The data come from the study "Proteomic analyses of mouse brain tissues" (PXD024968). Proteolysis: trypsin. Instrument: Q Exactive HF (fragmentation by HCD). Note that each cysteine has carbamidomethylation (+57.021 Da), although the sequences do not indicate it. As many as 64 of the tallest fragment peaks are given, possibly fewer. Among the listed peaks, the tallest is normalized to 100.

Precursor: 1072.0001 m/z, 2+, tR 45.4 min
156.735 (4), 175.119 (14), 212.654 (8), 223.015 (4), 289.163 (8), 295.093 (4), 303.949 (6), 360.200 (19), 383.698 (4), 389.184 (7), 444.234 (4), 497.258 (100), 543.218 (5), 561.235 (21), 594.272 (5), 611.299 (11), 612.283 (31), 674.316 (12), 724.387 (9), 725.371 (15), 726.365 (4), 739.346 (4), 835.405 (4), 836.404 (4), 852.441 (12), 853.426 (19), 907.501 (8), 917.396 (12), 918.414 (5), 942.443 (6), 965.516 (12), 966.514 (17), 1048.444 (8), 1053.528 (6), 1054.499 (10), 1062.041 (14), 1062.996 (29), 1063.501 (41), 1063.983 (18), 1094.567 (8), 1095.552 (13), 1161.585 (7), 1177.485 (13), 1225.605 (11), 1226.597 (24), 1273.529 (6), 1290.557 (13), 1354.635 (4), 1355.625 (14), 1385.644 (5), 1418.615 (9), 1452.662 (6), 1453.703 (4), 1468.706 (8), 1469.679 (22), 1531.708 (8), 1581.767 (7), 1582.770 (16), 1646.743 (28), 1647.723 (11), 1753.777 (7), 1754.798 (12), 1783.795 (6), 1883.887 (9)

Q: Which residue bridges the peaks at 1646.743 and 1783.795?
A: Observed difference: 137.052. Matching residue: histidine (H). Residue mass: 137.059.

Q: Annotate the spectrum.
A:
175.12 → y1 +R
289.16 → y2 +N
360.20 → y3 +A
497.26 → y4 +H
612.28 → y5 +S(fo)
725.37 → y6 +L
853.43 → y7 +Q
966.51 → y8 +I
1095.55 → y9 +E
1226.60 → y10 +M
1355.63 → y11 +E
1469.68 → y12 +N
1582.77 → y13 +L
1754.80 → y15 +GD
1883.89 → y16 +E
942.44 → y16++
389.18 → b3 +KME
561.24 → b5 +GD
674.32 → b6 +L
917.40 → b8 +NE
1048.44 → b9 +M
1177.49 → b10 +E
1290.56 → b11 +I
1418.62 → b12 +Q
1531.71 → b13 +L
1646.74 → b14 +S(fo)
1783.80 → b15 +H
594.27 → y5-H2O
835.41 → y7-H2O
836.40 → y7-NH3
1452.66 → y12-NH3
543.22 → b5-H2O
1273.53 → b11-NH3
1063.00 → precursor-H2O++
1063.50 → precursor-NH3++

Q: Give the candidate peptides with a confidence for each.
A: KMEGDLNEMEIQLS(fo)HANR (good, 90%)